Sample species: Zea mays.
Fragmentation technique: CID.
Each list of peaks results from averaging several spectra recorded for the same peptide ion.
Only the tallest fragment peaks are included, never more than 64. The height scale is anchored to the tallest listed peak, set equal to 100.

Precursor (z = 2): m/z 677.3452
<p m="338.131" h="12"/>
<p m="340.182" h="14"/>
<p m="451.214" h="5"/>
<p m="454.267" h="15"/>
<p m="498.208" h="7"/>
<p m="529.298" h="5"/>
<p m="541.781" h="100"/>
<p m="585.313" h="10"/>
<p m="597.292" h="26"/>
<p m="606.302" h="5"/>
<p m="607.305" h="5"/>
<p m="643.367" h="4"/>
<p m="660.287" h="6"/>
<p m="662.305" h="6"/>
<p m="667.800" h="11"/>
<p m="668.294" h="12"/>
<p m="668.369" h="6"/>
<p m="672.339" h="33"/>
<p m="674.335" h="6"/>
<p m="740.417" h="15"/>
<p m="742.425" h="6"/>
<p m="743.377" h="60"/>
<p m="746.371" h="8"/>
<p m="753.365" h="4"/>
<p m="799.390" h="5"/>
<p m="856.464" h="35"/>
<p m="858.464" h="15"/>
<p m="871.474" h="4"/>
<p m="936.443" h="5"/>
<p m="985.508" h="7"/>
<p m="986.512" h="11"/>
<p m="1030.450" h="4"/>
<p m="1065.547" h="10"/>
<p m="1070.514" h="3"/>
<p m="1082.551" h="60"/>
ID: AAEPEIASMAVHK (99%)
Chemical formula: C58H96N16O19S; Monoisotopic mass: 1352.6758 Da; Intensity explained: 71%; Order not shown by the fragments: A10-V11, H12-K13
Peaks accounted for: 340.182 (internal-PEI), 454.267 (y_4), 498.208 (b_5), 541.781 (y_10^2), 585.313 (y_5), 597.292 (y_11-18^2), 606.302 (y_11^2), 672.339 (y_6), 743.377 (y_7), 856.464 (y_8), 985.508 (y_9), 1065.547 (y_10-17), 1070.514 (b_11), 1082.551 (y_10)